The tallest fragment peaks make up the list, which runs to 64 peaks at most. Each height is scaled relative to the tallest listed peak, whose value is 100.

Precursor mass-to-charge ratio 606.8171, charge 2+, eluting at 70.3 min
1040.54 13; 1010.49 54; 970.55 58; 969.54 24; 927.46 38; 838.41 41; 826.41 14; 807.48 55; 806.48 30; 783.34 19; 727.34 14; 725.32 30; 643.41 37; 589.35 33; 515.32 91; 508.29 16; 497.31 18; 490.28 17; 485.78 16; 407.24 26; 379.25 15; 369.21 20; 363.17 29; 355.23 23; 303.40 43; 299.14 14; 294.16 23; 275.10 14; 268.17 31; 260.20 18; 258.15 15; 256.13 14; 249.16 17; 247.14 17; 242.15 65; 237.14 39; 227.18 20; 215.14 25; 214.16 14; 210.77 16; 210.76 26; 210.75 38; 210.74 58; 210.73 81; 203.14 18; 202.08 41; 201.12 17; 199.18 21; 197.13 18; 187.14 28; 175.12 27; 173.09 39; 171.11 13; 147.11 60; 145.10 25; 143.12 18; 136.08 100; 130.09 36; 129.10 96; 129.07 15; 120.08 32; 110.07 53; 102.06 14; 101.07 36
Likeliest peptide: ATITVNHSGELA, fairly high, 90%
Modified residues: none | Calculated mass: 1211.6146 Da | Bond coverage: 5 of 11 | Protein's organism: Drosophila melanogaster | Neutral mass: 1211.620 Da
Annotated peaks: 102.06 imm. E, 110.07 imm. H, 145.10 a2, 173.09 b2, 203.14 y2, 268.17 b3-18, 369.21 b4-18, 727.34 y7, 826.41 y8, 927.46 y9, 1010.49 b10, 1040.54 y10

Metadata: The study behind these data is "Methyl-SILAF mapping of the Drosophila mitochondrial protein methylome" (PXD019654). Taxon: Drosophila melanogaster. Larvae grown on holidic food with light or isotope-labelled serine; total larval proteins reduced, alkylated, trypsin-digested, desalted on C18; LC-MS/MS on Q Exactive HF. Cleavage enzyme: trypsin. Peptides were fragmented with HCD.